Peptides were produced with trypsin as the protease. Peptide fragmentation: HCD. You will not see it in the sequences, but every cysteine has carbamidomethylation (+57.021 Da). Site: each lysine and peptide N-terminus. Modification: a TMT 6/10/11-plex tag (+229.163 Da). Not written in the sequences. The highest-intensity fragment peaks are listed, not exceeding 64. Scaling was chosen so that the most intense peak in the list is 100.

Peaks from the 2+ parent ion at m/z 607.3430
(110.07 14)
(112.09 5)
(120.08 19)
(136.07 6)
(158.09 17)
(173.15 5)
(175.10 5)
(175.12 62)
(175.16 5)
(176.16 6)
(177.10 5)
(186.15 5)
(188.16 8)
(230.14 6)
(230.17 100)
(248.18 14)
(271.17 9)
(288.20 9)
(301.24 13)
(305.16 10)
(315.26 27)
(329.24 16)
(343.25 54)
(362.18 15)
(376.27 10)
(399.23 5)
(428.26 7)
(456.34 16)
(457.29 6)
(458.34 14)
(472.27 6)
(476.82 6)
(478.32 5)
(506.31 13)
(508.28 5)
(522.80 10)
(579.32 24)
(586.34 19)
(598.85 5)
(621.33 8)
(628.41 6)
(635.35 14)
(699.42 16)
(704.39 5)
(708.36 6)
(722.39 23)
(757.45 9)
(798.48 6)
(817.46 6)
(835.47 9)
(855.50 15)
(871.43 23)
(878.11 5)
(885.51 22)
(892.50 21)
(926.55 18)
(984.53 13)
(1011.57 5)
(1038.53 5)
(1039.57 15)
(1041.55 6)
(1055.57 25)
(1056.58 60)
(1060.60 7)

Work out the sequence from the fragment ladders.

The 2+ precursor ion, m/z 607.3430, has neutral mass 1212.671 Da.

We read the y series from the C-terminus, starting from water plus a proton (19.018):
y1 175.12: +156.10 = R
y? 579.32: +404.20 = a stretch that the mass alone does not identify
y? 708.36: +129.04 = E
y? 871.43: +163.07 = Y
Beyond the last y ion, up to the whole peptide (MH+): 342.25 = L/I with the terminal +229.16

Series: b; read from: N-terminus; start: a proton (1.007):
b1 343.25: +342.24 = L/I with the terminal +229.16
b2 506.31: +163.06 = Y
b3 635.35: +129.04 = E
b4 722.39: +87.04 = S
b5 835.47: +113.08 = L/I
b6 892.50: +57.03 = G
b7 1039.57: +147.07 = F
Step from the last b ion to MH+ less water: 156.10 = R

LYESLGFR, calculated mass 1212.671 Da, is the peptide that was matched. The ladders do not distinguish L from I.

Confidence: 0.99
Matched peaks: tag ion 230.17 | y1 175.12 | b1 343.25 | a1 315.26 | y5 579.32 | y7 871.43 | b4 722.39 | b6 892.50 | imm F 120.08 | y1-NH3 158.09 | y3-NH3 362.18 | b7 1039.57 | b3 635.35 | b2 506.31 | y2-NH3 305.16 | b5 835.47 | y6 708.36 | b5-H2O 817.46 | imm Y 136.07 | a2 478.32 | imm R-NH3 112.09 | a7 1011.57
Another precursor seems to contribute: VQEIVGALR, 2+, precursor 607.38. Ions: y2 288.20 | b2 457.29 | b3 586.34 | y6 628.41 | b4 699.42 | b5 798.48 | b6 855.50 | y8 885.51 | b7 926.55